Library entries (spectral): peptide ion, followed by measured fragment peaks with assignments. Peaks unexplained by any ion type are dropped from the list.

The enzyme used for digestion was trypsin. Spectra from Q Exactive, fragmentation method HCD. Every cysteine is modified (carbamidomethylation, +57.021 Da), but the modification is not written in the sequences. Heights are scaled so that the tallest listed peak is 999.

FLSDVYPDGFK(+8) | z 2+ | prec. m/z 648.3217
120.081 999 Imm-F
136.076 118 Imm-Y
137.117 67 y1-H2O
155.127 57 y1
173.129 19 internal LS-CO
183.113 12 internal LS-H2O
201.124 46 internal LS
233.165 562 a2
261.160 115 b2
270.109 21 internal PDG
302.135 81 internal SDV
302.194 15 y2
316.151 16 internal LSD
359.217 126 y3
417.177 21 internal PDGF
474.248 11 y4
553.286 34 y5-H2O
571.299 323 y5
716.341 15 y6-H2O
734.363 118 y6
833.424 36 y7
948.441 20 y8
1035.487 233 y9
Assignment confidence: 0.90

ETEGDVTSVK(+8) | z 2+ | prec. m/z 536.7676
102.056 524 a1
137.117 801 y1-H2O
155.127 999 y1
203.103 365 a2
213.087 441 b2-H2O
254.196 259 y2
302.099 391 internal EGD
341.229 457 y3
421.722 293 y8^2
442.276 969 y4
472.243 108 y9^2
541.344 508 y5
656.370 483 y6
713.394 517 y7
842.426 530 y8
Assignment confidence: 0.99

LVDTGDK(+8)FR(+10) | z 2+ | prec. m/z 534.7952
120.081 202 Imm-F
159.077 79 internal TG
185.128 319 y1
185.165 999 a2
213.160 202 b2
215.103 51 internal VD
217.082 28 internal DT
328.185 76 b3
371.205 174 y6^2
419.711 67 y7-H2O^2
428.718 180 y7^2
468.306 181 y3
478.252 124 y8^2
640.355 152 y5
741.402 301 y6
838.412 109 y7-H2O
856.429 751 y7
955.496 101 y8
Assignment confidence: 0.99